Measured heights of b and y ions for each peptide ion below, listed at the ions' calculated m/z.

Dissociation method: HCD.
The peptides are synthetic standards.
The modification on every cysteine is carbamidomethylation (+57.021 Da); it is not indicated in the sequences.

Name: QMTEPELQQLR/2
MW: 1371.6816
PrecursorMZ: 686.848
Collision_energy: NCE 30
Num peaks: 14
175.12 5 y1
260.11 10 b2
288.20 3 y2
361.15 4 b3
416.26 5 y3
442.25 26 y7(2+)
490.20 2 b4
544.32 9 y4
657.40 13 y5
786.45 6 y6
883.50 100 y7
1012.54 13 y8
1113.59 36 y9
1244.63 3 y10

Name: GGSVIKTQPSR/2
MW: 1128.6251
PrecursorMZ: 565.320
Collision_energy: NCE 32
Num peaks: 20
175.12 11 y1
202.08 18 b3
262.15 6 y2
301.15 48 b4
358.71 17 y6(2+)
359.20 29 y3
414.23 12 b5
415.25 21 y7(2+)
464.78 8 y8(2+)
487.26 18 y4
508.30 14 y9(2+)
536.81 4 y10(2+)
542.33 2 b6
588.31 93 y5
643.38 6 b7
716.40 100 y6
771.44 6 b8
829.49 64 y7
928.56 4 y8
955.52 2 b10

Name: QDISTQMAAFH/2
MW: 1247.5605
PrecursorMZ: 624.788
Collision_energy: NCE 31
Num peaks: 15
156.08 100 y1
244.09 64 b2
303.15 42 y2
352.66 3 y6(2+)
357.18 25 b3
374.18 28 y3
403.19 4 y7(2+)
445.22 31 y4
576.26 35 y5
704.32 17 y6
805.37 29 y7
875.39 4 b8
892.40 59 y8
1005.48 23 y9
1120.51 7 y10

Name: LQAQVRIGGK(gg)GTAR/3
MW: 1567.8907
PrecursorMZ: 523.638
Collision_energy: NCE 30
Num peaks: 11
175.12 1 y1
242.15 11 b2
313.19 2 b3
404.23 1 y4
515.30 4 y9(2+)
564.83 6 y10(2+)
628.86 12 y11(2+)
662.38 1 b12(2+)
664.38 100 y12(2+)
728.41 18 y13(2+)
760.41 1 y7

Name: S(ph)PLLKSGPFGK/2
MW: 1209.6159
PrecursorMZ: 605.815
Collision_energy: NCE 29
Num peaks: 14
147.11 10 y1
204.13 16 y2
351.20 3 y3
378.14 21 b3
417.25 5 y8(2+)
448.26 4 y4
473.79 17 y9(2+)
491.23 4 b4
505.28 8 y5
522.32 77 y10(2+)
592.31 28 y6
720.40 37 y7
833.49 100 y8
946.57 12 y9

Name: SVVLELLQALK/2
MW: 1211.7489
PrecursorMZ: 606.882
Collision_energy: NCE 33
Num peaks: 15
147.11 12 y1
187.11 100 b2
260.20 7 y2
286.18 52 b3
331.23 17 y3
399.26 6 b4
459.29 19 y4
464.30 2 y8(2+)
528.30 4 b5
572.38 22 y5
641.39 2 b6
685.46 25 y6
814.50 48 y7
927.59 46 y8
1026.66 32 y9

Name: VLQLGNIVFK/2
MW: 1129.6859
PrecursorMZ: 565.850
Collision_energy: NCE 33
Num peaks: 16
147.11 16 y1
213.16 42 b2
294.18 42 y2
339.20 3 y6(2+)
341.22 43 b3
393.25 30 y3
454.30 2 b4
459.77 4 y8(2+)
506.33 10 y4
516.32 4 y9(2+)
620.38 7 y5
625.37 8 b6
677.40 91 y6
790.48 100 y7
918.54 66 y8
1031.62 10 y9

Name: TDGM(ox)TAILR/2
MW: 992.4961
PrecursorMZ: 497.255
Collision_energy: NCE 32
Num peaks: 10
175.12 57 y1
217.08 55 b2
274.10 31 b3
288.20 36 y2
401.29 33 y3
472.32 60 y4
573.37 100 y5
720.41 18 y6
777.43 72 y7
892.46 13 y8

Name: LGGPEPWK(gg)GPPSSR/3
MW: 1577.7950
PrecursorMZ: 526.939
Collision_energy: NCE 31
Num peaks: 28
171.11 11 b2
175.12 4 y1
228.13 5 b3
262.15 2 y2
272.15 24 y5(2+)
300.66 3 y6(2+)
325.19 2 b4
349.18 4 y3
421.73 17 y7(2+)
446.24 42 y4
454.23 14 b5
490.25 3 b8(2+)
514.77 6 y8(2+)
518.76 2 b9(2+)
543.29 46 y5
551.28 2 b6
563.29 80 y9(2+)
600.31 100 y6
676.34 21 y11(2+)
704.85 15 y12(2+)
733.36 30 y13(2+)
737.36 8 b7
842.45 15 y7
979.50 2 b8
1028.53 4 y8
1036.52 6 b9
1125.58 17 y9
1254.62 1 y10

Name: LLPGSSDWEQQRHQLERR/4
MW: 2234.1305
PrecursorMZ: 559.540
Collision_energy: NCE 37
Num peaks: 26
166.11 16 y2(2+)
175.12 54 y1
227.18 20 b2
331.22 6 y2
351.21 3 y5(2+)
417.57 3 y9(3+)
419.74 5 y6(2+)
460.58 2 y10(3+)
497.79 2 y7(2+)
522.61 38 y11(3+)
560.95 2 y12(3+)
561.82 3 y8(2+)
573.35 2 y4
589.96 12 y13(3+)
618.97 28 y14(3+)
625.84 12 y9(2+)
637.98 100 y15(3+)
670.33 51 y16(3+)
690.37 13 y10(2+)
783.41 24 y11(2+)
831.90 3 b14(2+)
838.46 2 y6
840.92 8 y12(2+)
884.44 8 y13(2+)
927.95 11 y14(2+)
956.46 15 y15(2+)

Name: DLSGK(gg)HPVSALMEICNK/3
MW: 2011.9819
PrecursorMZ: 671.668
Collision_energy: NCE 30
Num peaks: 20
147.11 13 y1
229.12 34 b2
261.16 15 y2
421.19 19 y3
534.27 18 y4
610.33 4 b11(2+)
631.32 6 y11(2+)
663.31 21 y5
699.85 8 y12(2+)
740.37 4 b13(2+)
752.37 11 b6
794.35 25 y6
849.42 14 b7
892.94 100 y15(2+)
907.44 8 y7
949.48 6 y16(2+)
978.47 9 y8
1065.51 16 y9
1106.56 5 b10
1261.63 15 y11

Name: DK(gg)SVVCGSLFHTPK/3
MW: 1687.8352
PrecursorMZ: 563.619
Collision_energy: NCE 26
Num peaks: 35
147.11 3 y1
241.64 1 y4(2+)
244.17 13 y2
315.17 4 y5(2+)
322.17 1 b5(2+)
345.21 10 y3
358.17 18 b2
371.72 4 y6(2+)
402.19 1 b6(2+)
415.23 3 y7(2+)
430.70 1 b7(2+)
443.74 5 y8(2+)
445.20 6 b3
474.22 2 b8(2+)
482.27 7 y4
523.76 23 y9(2+)
544.27 12 b4
573.29 29 y10(2+)
622.83 14 y11(2+)
629.34 16 y5
643.34 15 b5
666.34 100 y12(2+)
672.82 3 b11(2+)
723.35 3 b12(2+)
742.42 8 y6
787.41 3 y13(2+)
803.37 5 b6
829.46 6 y7
860.39 2 b7
886.48 18 y8
947.43 4 b8
1046.51 13 y9
1060.51 1 b9
1145.58 4 y10
1207.58 1 b10